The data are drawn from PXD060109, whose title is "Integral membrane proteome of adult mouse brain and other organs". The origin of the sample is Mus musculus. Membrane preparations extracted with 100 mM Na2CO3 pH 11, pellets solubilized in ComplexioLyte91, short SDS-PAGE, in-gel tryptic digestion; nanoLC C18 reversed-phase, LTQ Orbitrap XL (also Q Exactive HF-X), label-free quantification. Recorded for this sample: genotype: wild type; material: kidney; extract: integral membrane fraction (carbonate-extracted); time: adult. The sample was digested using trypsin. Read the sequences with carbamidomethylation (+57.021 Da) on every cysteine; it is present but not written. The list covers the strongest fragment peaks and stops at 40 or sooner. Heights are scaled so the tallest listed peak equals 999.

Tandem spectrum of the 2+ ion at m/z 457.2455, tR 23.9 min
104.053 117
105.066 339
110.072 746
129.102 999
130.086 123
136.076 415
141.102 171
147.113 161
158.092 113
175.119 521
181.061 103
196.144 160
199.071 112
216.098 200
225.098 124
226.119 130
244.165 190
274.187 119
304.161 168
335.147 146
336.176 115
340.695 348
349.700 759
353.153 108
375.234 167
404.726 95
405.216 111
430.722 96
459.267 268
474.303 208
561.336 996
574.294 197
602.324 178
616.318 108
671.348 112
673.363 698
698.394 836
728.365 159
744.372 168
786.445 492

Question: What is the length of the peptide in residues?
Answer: Number of residues: 8.

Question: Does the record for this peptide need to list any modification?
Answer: Negative.

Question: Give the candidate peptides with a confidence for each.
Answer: SQHSVLSR (prob. 99%)

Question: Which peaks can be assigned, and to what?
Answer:
immonium H: 110.072
y1-NH3: 158.092
y1: 175.119
b2-NH3: 199.071
b2: 216.098
internal HS: 225.098
b3-H2O: 335.147
y6-H2O^2: 340.695
y6^2: 349.700
b3: 353.153
y3: 375.234
y7-H2O^2: 404.726
y7-NH3^2: 405.216
y4: 474.303
y5: 561.336
y6: 698.394
Another precursor seems to contribute: ANGPDGAVGR [z=2] - y5 459.267, y6 574.294, y7 671.348, y8 728.365